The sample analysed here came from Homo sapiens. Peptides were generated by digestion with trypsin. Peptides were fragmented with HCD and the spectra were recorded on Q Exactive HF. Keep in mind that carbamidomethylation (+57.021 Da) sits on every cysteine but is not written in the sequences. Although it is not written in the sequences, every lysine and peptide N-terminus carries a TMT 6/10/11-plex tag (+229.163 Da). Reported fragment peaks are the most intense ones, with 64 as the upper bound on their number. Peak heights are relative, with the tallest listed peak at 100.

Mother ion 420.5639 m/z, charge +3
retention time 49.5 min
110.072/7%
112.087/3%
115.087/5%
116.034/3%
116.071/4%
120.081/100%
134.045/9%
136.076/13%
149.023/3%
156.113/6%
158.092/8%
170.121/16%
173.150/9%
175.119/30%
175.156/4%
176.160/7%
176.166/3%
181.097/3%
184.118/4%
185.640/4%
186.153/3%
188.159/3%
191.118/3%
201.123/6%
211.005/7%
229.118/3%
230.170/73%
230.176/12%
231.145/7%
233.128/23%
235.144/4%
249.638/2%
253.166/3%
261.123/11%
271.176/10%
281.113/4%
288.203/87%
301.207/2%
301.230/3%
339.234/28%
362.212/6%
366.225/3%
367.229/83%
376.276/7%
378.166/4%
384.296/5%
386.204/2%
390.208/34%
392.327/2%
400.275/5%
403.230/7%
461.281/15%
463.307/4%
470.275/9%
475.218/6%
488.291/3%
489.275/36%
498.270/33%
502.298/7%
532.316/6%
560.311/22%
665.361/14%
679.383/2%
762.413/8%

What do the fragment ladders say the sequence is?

The neutral mass of the precursor (m/z 420.5639, 3+) is 1258.670 Da.

Take water plus a proton (19.018) as the start and read the y series from the C-terminus:
y1 175.119: +156.101 = R
y2 288.203: +113.084 = L/I
y3 403.230: +115.027 = D
y4 502.298: +99.068 = V
y5 665.361: +163.063 = Y
y6 762.413: +97.052 = P
Subtract the last y ion from the whole peptide (MH+): 497.26 = a gap that may be H + M, after taking off the terminal +229.16 (this step gives no order)

b series, read from the N-terminus, starting from a proton (1.007):
b1 367.229: +366.222 = H with the terminal +229.16
b2 498.270: +131.041 = M

HMPYVDLR matches; calculated mass 1258.670 Da. The ladders do not distinguish L from I.

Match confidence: secure, 99%
Interpreted peaks: y1 = 175.12 | y2 = 288.20 | y3 = 403.23 | y4 = 502.30 | y5 = 665.36 | y6 = 762.41 | b1 = 367.23 | b1++ = 184.12 | b2 = 498.27 | b2++ = 249.64 | y1-NH3 = 158.09 | y2-NH3 = 271.18 | y3-NH3 = 386.20 | a1 = 339.23 | a2 = 470.28 | internal-DL-CO = 201.12 | internal-DL = 229.12 | internal-PY-CO = 233.13 | internal-PY = 261.12 | internal-YVD = 378.17 | internal-PYVD = 475.22 | H immonium = 110.07 | R-NH3 immonium = 112.09 | Y immonium = 136.08 | tag ion = 230.17